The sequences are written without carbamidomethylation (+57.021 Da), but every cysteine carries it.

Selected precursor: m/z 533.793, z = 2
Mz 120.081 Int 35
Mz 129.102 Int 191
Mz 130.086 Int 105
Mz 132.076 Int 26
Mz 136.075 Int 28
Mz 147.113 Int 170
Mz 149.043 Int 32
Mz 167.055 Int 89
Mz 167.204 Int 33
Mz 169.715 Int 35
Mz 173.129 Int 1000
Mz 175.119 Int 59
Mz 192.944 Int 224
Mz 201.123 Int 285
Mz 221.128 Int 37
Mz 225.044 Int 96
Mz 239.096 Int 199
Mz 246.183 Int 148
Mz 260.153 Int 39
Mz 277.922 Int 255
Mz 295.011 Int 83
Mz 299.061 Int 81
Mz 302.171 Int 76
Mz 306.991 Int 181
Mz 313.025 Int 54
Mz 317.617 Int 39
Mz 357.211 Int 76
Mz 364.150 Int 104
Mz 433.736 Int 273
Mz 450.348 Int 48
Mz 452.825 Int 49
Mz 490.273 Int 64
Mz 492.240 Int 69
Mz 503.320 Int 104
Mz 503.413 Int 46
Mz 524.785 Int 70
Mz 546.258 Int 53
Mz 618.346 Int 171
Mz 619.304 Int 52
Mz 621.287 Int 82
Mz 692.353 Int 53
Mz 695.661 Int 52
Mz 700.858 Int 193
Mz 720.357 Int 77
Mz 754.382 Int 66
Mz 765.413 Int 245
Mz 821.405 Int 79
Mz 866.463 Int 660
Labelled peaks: y1 = 147.11, y2 = 246.18, y4 = 503.32, y5 = 618.35, y6 = 765.41, y7 = 866.46, y7++ = 433.74, y8++ = 490.27, b2 = 201.12, b3 = 302.17, b7 = 821.41, y1-H2O = 129.10, y1-NH3 = 130.09, y3-H2O = 357.21, b5-H2O = 546.26, a2 = 173.13, prec-H2O++ = 524.79, internal TFD = 364.15, Imm-F = 120.08
Sequence: SLTFDKEVK, probability 0.99
Molecular formula: C48H79N11O16; Monoisotopic mass: 1065.5706 Da; Share of listed intensity explained: 62%; Bond coverage: 7 of 8; From protein: Natural cytotoxicity triggering receptor 3 ligand 1 (NCR3LG1, Q68D85); Location: 69-77; Species: Homo sapiens; Measured neutral mass: 1065.571 Da

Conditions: The material is from Homo sapiens. Peptides were generated by digestion with trypsin. Fragmented by HCD.